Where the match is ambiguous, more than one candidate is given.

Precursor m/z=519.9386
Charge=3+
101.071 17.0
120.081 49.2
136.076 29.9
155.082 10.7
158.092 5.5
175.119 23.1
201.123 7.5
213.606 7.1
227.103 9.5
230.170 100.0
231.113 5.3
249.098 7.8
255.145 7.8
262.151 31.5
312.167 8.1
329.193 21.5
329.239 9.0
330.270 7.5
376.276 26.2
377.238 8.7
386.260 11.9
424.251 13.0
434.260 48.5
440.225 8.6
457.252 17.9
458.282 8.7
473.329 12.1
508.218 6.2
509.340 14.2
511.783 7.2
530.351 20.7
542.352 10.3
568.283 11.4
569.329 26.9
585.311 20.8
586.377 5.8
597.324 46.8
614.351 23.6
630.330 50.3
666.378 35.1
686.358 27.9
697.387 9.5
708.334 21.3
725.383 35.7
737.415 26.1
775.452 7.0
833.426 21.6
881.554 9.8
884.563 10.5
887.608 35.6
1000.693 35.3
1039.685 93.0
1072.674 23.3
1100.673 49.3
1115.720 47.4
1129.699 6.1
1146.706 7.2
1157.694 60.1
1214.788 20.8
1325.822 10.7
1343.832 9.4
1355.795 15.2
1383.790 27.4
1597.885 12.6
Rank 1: (+229.16)-FGYQFTQQGPR
Certainty: near certain, 99%
Formula: C69[13C]4H105N18[15N]O19
Calculated mass: 1556.7939 Da
Taxon: Homo sapiens
Peak annotations:
m/z 230.170: intact tag
m/z 120.081: Imm-F
m/z 434.260: b2
m/z 597.324: b3
m/z 725.383: b4
m/z 136.076: Imm-Y
m/z 686.358: y6
m/z 569.329: a3
m/z 175.119: y1
m/z 833.426: y7
m/z 329.193: y3
m/z 585.311: y5
m/z 457.252: y4
m/z 101.071: Imm-Q
m/z 568.283: y5-NH3
m/z 697.387: a4
m/z 377.238: b1
m/z 440.225: y4-NH3
m/z 312.167: y3-NH3
m/z 255.145: y2-NH3
m/z 158.092: y1-NH3

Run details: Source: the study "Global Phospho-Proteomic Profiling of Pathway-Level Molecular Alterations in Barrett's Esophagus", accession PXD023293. The sample under study is from Homo sapiens. Digestion was done with trypsin. These spectra were measured on Q Exactive HF-X. Processing: isotope clusters collapsed and converted to charge 1; other peaks left as measured.